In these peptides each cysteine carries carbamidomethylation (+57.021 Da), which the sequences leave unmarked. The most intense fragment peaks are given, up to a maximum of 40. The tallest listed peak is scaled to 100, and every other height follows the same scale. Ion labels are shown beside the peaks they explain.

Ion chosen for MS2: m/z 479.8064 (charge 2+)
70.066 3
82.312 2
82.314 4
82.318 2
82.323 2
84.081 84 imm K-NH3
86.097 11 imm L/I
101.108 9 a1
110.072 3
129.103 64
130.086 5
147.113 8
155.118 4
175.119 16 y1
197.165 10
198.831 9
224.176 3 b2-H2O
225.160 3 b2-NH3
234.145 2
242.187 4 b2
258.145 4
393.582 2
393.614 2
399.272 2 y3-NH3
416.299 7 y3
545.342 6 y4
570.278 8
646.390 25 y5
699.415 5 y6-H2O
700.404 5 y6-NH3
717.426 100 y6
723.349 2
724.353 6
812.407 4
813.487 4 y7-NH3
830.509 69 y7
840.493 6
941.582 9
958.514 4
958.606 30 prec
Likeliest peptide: KLATEIKR - very strong
Modifications: none; Chemical formula: C42H79N13O12; Monoisotopic mass: 957.5971 Da; Precursor error: +1.2 ppm

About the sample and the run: Protein cleavage by trypsin. Note that the instrument was Q Exactive.